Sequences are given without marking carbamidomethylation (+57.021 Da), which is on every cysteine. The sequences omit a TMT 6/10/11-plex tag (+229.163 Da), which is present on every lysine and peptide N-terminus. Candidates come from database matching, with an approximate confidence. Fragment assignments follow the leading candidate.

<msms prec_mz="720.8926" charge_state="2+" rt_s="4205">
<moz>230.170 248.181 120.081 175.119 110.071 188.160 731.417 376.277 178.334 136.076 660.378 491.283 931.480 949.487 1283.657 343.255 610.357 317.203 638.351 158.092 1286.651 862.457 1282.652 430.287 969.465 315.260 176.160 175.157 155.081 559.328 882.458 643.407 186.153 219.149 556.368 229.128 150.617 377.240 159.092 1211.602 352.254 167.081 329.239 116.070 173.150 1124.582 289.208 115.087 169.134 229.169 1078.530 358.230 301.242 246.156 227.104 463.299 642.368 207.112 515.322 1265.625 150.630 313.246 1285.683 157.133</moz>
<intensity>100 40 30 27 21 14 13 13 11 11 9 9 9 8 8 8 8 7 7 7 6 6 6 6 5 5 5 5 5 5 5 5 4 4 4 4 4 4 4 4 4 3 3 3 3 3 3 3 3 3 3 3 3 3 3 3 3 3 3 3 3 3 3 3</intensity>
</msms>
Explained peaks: 175.119 [y1], 246.156 [y2], 882.458 [y8], 1124.582 [y10], 317.203 [b1], 430.287 [b2], 559.328 [b3], 660.378 [b4], 731.417 [b5], 862.457 [b6], 949.487 [b7], 158.092 [y1-NH3], 229.128 [y2-NH3], 642.368 [b4-H2O], 931.480 [b7-H2O], 289.208 [a1], 120.081 [immonium F], 230.170 [intact tag]
Assignment: SLETAMSFVAR (confidence 0.99)
Mods: only the fixed ones; Calculated monoisotopic mass: 1439.7645 Da; Mass error: +4.2 ppm; Share of listed intensity explained: 47%; Bond coverage: 9 of 10; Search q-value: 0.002; Protein match: Collagen alpha-3(VI) chain (COL6A3, P12111); Species: Homo sapiens; Observed mass: 1439.771 Da; Peptide ends: one end was not made by the enzyme; Stretches of unproven order: F8-V9

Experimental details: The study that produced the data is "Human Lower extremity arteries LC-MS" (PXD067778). The sample was obtained from Homo sapiens. The sample: material: lower extremity artery. Digested with trypsin. The fragmentation method was HCD, and the measurements were made on TripleTOF 5600.